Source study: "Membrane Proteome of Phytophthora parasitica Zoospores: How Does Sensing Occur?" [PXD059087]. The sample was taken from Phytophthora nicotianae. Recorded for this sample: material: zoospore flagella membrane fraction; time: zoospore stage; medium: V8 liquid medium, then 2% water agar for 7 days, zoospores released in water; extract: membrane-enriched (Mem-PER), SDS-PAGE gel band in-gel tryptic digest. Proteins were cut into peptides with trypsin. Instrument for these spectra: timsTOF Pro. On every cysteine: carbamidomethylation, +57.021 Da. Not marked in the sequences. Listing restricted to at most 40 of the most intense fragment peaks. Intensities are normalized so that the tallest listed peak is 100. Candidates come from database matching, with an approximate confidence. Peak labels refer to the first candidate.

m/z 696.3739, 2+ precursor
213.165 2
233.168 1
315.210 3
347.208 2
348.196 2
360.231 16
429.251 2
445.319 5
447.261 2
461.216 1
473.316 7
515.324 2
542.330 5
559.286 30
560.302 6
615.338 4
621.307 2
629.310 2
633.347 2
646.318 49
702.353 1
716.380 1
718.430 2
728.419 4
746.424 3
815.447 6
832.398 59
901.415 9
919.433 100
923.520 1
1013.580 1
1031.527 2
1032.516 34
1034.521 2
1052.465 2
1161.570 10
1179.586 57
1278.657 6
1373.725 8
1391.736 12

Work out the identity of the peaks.
mz,ion
347.208,y3
348.196,internal FLS
360.231,b3
445.319,a4
447.261,internal VFLS
473.316,b4
542.330,b5-H2O
559.286,y5
646.318,y6
718.430,a6
728.419,b6-H2O
746.424,b6
815.447,b7-H2O
832.398,y7
901.415,y8-H2O
919.433,y8
1032.516,y9
1161.570,y10-H2O
1179.586,y10
1278.657,y11
1391.736,prec

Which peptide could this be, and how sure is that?
IVFLSWSPDTAR, almost certain

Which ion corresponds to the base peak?
m/z 919.433 is due to y8, that is, the last 8 residues (SWSPDTAR), charge 1+.

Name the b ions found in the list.
b3, b4 and b6.

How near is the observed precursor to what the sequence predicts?
Error in ppm: +6.3 (calculated m/z 696.3695).